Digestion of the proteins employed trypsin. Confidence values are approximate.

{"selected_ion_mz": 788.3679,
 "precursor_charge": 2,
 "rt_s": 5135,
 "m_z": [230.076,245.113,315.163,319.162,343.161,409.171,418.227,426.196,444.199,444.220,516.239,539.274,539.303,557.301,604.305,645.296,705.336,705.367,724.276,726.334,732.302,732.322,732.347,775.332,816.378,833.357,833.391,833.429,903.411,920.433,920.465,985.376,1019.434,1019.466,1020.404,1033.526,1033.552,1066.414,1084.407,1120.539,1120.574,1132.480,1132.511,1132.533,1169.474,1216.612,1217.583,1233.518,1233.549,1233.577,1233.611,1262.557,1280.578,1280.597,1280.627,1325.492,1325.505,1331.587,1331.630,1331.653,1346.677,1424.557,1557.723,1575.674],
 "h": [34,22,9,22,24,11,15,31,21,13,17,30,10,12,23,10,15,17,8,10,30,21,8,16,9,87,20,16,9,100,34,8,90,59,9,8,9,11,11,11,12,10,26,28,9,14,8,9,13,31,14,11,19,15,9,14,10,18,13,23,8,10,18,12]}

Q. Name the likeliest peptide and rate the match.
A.
#1 DNLTLWTSERDPE [99%]

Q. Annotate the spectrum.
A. 1019.434 is y8, 833.357 is y7, 230.076 is b2, 1233.577 is y10, 426.196 is b4-H2O, 539.274 is b5-H2O, 1132.533 is y9, 343.161 is b3, 245.113 is y2, 732.322 is y6, 516.239 is y4, 1216.612 is b10, 1331.630 is b11, 557.301 is b5, 645.296 is y5, 726.334 is b6-NH3, 315.163 is a3, 1346.677 is y11